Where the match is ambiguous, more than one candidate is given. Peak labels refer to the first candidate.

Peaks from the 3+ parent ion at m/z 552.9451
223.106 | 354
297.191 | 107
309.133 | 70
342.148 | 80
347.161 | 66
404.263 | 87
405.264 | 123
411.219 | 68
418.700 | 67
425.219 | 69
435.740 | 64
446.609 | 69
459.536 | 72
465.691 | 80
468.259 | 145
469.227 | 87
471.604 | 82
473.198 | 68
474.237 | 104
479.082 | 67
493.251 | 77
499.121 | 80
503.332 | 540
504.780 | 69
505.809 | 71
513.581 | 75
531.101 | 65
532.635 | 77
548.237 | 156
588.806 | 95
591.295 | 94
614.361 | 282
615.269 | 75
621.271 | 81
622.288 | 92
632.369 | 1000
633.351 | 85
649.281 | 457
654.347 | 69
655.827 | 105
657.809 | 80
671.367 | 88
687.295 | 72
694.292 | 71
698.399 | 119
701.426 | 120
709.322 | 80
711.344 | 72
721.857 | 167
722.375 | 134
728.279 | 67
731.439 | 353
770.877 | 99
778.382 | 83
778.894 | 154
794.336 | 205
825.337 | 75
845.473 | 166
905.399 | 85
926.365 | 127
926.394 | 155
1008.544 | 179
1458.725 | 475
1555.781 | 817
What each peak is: 404.263 y3, 503.332 y4, 504.780 y8 2+, 548.237 int. PASYE, 614.361 y5-H2O, 632.369 y5, 649.281 b6, 731.439 y6, 778.382 y13 2+, 794.336 b7-H2O, 845.473 y7, 926.394 b8, 1008.544 y8, 1458.725 y12, 1555.781 y13
Proposed peptides:
- TPASYEYNVEVTRK, 99%
Calculated monoisotopic mass: 1655.8155 Da
Share of listed intensity explained: 52%
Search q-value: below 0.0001
Source protein: Fructose-1,6-bisphosphate aldolase (CCNA_03360, A0A0H3CBD8)
Measured neutral mass: 1655.813 Da
Order not shown by the fragments: A3-E6, T12-K14

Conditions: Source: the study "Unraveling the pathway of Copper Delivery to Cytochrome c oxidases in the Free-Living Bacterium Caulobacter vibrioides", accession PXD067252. The sample originates from Caulobacter vibrioides NA1000. Sample details: strain: NA1000; material: whole cells. Protease: trypsin. Measured on timsTOF Pro.